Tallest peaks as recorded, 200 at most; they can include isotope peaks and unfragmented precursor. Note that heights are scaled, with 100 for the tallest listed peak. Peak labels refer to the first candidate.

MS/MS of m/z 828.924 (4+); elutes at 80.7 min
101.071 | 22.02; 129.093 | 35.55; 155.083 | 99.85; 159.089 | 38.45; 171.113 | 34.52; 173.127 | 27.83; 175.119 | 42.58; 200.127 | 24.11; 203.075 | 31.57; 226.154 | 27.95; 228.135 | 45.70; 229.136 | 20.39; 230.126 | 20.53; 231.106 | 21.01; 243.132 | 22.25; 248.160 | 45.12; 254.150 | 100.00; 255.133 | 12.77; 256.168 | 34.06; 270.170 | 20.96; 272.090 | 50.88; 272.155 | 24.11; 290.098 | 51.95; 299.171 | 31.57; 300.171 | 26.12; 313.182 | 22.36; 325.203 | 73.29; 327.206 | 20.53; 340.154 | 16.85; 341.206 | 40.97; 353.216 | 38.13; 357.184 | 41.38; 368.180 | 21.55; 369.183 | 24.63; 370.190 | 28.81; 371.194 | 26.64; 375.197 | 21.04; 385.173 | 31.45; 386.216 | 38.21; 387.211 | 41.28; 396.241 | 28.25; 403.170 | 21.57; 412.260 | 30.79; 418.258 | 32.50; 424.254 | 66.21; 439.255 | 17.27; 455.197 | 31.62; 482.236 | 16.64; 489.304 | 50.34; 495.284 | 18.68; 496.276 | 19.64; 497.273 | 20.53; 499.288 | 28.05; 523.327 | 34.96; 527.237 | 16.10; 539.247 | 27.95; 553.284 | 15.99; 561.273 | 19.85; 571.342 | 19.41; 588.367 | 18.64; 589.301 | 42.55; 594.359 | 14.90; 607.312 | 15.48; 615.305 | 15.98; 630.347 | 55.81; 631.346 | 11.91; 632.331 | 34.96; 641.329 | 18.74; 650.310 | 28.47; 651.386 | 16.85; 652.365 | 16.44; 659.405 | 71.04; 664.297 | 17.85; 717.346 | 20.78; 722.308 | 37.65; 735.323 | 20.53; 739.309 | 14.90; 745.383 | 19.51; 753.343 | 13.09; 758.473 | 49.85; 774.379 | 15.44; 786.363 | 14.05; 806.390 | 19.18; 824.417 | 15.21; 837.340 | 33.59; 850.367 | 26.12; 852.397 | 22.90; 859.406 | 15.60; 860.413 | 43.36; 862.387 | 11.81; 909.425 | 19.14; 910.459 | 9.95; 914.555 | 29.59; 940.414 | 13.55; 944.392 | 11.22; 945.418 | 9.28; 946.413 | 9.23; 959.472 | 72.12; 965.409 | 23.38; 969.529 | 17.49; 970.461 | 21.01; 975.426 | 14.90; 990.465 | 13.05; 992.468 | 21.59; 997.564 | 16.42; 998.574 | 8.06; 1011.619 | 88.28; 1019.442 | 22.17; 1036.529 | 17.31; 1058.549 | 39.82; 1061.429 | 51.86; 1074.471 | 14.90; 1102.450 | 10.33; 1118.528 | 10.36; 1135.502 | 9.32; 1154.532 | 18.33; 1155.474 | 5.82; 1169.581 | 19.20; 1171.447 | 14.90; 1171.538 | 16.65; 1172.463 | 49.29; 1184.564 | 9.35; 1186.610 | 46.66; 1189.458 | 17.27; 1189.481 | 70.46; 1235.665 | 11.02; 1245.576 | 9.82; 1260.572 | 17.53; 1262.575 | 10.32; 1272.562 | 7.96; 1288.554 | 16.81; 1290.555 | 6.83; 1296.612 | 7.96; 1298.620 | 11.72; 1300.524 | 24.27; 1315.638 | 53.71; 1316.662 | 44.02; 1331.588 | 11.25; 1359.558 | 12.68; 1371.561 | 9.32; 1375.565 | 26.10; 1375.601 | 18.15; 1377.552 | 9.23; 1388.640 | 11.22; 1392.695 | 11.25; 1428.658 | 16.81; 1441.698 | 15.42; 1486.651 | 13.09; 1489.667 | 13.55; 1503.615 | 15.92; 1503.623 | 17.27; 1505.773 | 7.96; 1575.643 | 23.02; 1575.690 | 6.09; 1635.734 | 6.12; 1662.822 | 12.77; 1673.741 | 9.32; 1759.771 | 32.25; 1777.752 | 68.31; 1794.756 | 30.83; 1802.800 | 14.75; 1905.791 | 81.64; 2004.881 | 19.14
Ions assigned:
m/z 248.160: y2
m/z 418.258: y4
m/z 489.304: y5
m/z 588.367: y6
m/z 659.405: y7
m/z 758.473: y8
m/z 914.555: y10
m/z 1011.619: y11
m/z 290.098: b3
m/z 1171.447: b10
m/z 664.297: b11^2
m/z 1777.752: b15
m/z 1905.791: b16
m/z 2004.881: b17
m/z 852.397: b23^3
m/z 571.342: y6-17
m/z 272.090: b3-18
m/z 385.173: b4-18
m/z 944.392: b16-18^2
m/z 824.417: prec-18^4
m/z 228.135: internal VAG
m/z 254.150: internal PGV
m/z 299.171: internal QVA
m/z 353.216: internal PGVV
m/z 424.254: internal PGVVA
m/z 101.071: imm. Q
m/z 159.089: imm. W
Match: SDSLWQSHDDRYTADQVAIIPGVVAVAGITK
Conf.: 0.90
Elemental formula: C146H230N40O48
Share of listed intensity explained: 27%
Cleavages seen: 14 of 30
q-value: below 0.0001
Species: Corynebacterium glutamicum
Observed mass: 3311.667 Da
Residues the ladder does not order: S1-S3, L4-D10, Y12-D15, A18-I20, G22-V23, G28-I29, T30-K31

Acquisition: The sample material stems from Corynebacterium glutamicum ATCC 13032. Sample details: strain: ATCC 13032; genotype: wild type; material: cells; medium: glucose minimal medium; time: late exponential phase; treatment: regular iron; dose: 36 µM iron. Protein digestion was performed with trypsin. Instrument: TripleTOF 6600.